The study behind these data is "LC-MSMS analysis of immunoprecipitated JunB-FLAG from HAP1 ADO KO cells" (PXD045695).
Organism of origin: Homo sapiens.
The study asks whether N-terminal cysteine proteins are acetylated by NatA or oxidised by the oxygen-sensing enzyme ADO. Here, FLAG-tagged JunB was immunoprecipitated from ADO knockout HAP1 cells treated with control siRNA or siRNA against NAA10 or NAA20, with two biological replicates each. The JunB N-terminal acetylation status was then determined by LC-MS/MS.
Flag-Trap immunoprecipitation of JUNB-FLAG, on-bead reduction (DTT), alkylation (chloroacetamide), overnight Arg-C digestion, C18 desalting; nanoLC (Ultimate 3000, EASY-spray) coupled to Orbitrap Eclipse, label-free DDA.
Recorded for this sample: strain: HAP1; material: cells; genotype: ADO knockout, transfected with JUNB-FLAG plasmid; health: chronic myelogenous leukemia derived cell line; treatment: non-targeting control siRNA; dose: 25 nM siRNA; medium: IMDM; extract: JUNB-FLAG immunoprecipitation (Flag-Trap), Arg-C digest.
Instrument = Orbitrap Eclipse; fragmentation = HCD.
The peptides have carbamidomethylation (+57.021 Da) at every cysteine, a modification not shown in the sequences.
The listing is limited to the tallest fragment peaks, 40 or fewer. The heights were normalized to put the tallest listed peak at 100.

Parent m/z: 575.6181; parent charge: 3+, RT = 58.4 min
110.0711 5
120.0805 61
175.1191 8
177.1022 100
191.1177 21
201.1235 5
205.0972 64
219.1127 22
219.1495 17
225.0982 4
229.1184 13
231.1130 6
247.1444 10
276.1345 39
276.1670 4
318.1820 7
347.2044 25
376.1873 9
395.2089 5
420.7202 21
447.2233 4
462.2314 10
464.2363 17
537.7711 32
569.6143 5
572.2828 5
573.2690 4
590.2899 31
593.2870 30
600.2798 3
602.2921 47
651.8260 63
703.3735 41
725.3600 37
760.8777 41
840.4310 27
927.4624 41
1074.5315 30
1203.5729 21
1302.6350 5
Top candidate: GFAFVEFSHLQDATR
Reliability: very high, 99%
Runners-up: none
Modified residues: none | Chemical formula: C79H113N21O23 | Calculated mass: 1723.8318 Da | Precursor error: +0.4 ppm | Protein match: RNA-binding protein 10 (RBM10, P98175) | Organism: Homo sapiens | Neutral mass: 1723.832 Da
What each peak is:
110.0711 5 imm(H)
120.0805 61 imm(F)
175.1191 8 y1
177.1022 100 a2
191.1177 21 FA-CO internal
201.1235 5 VE-CO internal
205.0972 64 b2
219.1127 22 FA internal
219.1495 17 FV-CO internal
225.0982 4 SH internal
229.1184 13 VE internal
231.1130 6 unassigned
247.1444 10 FV internal
276.1345 39 b3
276.1670 4 y2
318.1820 7 AFV internal
347.2044 25 y3
376.1873 9 FVE internal
395.2089 5 unassigned
420.7202 21 y7++
447.2233 4 AFVE internal
462.2314 10 y4
464.2363 17 y8++
537.7711 32 y9++
569.6143 5 precursor-H2O+++
572.2828 5 y5-H2O
573.2690 4 y5-NH3
590.2899 31 y5
593.2870 30 y10-H2O++
600.2798 3 unassigned
602.2921 47 y10++
651.8260 63 y11++
703.3735 41 y6
725.3600 37 y12++
760.8777 41 y13++
840.4310 27 y7
927.4624 41 y8
1074.5315 30 y9
1203.5729 21 y10
1302.6350 5 y11